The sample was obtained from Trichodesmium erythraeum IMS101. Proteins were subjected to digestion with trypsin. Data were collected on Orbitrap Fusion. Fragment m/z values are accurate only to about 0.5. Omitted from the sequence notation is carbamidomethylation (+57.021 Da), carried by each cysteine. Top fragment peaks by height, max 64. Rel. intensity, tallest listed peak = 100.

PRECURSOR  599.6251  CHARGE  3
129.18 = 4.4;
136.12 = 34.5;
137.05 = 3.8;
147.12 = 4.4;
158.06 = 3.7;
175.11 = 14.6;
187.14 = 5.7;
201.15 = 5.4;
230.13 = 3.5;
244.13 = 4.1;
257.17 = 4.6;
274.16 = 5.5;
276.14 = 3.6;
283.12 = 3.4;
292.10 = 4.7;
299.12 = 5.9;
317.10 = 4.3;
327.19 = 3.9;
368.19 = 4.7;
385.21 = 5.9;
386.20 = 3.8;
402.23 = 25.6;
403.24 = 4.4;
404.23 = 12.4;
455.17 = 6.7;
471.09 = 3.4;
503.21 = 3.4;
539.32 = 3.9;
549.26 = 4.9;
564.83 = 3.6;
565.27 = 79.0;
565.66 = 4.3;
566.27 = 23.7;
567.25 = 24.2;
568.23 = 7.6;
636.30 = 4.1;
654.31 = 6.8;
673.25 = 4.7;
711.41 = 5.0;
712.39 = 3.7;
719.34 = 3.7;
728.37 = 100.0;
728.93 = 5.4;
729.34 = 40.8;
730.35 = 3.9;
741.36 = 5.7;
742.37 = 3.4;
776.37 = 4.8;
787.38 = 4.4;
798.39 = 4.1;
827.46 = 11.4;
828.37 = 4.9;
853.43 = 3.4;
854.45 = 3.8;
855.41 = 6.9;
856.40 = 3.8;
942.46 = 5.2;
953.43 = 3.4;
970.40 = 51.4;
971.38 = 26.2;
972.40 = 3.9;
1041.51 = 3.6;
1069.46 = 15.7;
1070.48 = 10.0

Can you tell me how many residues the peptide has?
16 amino acid residues.

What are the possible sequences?
KGFAYSSGGDVYYQVR, 0.99

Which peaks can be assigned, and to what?
| m/z | ion |
|---|---|
| 175.11 | y1 |
| 274.16 | y2 |
| 402.23 | y3 |
| 565.27 | y4 |
| 283.12 | y4++ |
| 728.37 | y5 |
| 827.46 | y6 |
| 942.46 | y7 |
| 404.23 | b4 |
| 567.25 | b5 |
| 654.31 | b6 |
| 741.36 | b7 |
| 798.39 | b8 |
| 855.41 | b9 |
| 970.40 | b10 |
| 1069.46 | b11 |
| 257.17 | y2-NH3 |
| 385.21 | y3-NH3 |
| 549.26 | b5-H2O |
| 636.30 | b6-H2O |
| 953.43 | b10-NH3 |
| 539.32 | a5 |
| 136.12 | imm Y |
| 403.24 | y3 M+1 |
| 568.23 | b5 M+1 |
| 742.37 | b7 M+1 |
| 828.37 | y6 M+1 |
| 856.40 | b9 M+1 |
| 971.38 | b10 M+1 |
| 1070.48 | b11 M+1 |

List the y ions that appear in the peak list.
y1, y2, y3, y4, y5, y6 and y7.

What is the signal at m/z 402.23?
The peak at m/z 402.23 belongs to y3, i.e. the last 3 residues (QVR), charge 1+.

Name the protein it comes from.
Cysteine--tRNA ligase (cysS, Q10XJ9), residues 132 to 147.

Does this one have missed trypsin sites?
1 found, after K1.